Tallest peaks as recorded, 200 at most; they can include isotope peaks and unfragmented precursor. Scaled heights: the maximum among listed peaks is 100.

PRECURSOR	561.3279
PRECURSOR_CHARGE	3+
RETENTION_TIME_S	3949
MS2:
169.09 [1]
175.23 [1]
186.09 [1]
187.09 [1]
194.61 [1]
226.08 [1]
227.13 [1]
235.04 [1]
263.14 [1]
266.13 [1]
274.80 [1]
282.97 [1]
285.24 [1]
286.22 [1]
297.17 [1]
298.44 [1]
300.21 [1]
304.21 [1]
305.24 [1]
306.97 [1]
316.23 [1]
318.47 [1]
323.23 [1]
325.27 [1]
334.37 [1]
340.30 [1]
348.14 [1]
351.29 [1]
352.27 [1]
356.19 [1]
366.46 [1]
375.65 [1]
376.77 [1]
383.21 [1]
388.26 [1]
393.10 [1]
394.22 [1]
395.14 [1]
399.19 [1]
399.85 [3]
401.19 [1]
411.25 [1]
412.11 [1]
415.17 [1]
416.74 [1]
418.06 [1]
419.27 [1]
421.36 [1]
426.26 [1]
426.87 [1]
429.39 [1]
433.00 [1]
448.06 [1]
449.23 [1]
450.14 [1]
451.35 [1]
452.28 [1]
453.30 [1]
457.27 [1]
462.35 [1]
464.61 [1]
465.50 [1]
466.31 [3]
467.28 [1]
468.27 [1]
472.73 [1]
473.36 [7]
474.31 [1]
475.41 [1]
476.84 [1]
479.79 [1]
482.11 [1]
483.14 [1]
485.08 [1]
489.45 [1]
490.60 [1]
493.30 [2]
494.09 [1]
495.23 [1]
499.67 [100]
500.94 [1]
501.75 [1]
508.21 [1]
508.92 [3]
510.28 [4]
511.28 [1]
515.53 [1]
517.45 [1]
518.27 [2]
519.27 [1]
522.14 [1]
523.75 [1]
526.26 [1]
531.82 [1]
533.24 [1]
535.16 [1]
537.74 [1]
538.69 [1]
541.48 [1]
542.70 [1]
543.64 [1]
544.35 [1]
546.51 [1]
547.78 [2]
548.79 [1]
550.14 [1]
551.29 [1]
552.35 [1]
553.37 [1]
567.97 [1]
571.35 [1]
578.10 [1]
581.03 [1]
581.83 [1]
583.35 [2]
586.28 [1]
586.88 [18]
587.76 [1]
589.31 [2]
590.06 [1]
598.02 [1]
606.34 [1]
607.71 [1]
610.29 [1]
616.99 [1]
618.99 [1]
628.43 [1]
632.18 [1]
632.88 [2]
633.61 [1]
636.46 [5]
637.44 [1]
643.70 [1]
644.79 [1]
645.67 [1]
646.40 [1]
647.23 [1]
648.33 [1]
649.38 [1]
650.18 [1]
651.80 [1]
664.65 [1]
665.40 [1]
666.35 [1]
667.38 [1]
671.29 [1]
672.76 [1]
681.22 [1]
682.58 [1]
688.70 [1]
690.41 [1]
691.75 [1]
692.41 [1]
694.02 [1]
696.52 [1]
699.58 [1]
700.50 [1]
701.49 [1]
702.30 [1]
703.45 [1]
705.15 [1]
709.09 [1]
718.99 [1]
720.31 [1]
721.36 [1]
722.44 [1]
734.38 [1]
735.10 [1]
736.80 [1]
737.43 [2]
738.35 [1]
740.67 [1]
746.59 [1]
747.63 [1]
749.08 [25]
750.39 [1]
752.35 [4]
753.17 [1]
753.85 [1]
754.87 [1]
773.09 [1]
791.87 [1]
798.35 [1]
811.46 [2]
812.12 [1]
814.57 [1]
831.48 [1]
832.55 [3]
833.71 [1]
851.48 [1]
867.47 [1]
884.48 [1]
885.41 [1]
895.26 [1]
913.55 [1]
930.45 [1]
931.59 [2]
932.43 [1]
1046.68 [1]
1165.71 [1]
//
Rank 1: ANPQVGVAFPHIK(+304.21)
Match confidence: 99%
Modified residues: a TMTpro tag on K13 | Elemental formula: C72[13C]7H125N19[15N]2O19 | Theoretical neutral mass: 1680.9636 Da | Mass error: -1.0 ppm | Precursor neutral mass: 1680.962 Da
Matched peaks: 399.85 is y4++, 473.36 is y5++, 499.67 is y11+++, 508.92 is y6++, 510.28 is b5, 511.28 is b5 13C, 586.88 is y8++, 636.46 is y9++, 737.43 is b8, 738.35 is b8 13C, 749.08 is y11++

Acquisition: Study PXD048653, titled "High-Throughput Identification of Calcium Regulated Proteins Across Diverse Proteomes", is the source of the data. In terms of species, the sample is from Homo sapiens. Conditions of this sample: strain: HEK293T; material: cell lysate, soluble fraction after heating; treatment: thermal gradient 42-62 °C (PISA); fraction: 3. Cleaved with trypsin. Instrument: Orbitrap Eclipse, CID. Expect fragment mass errors of up to 0.5 m/z.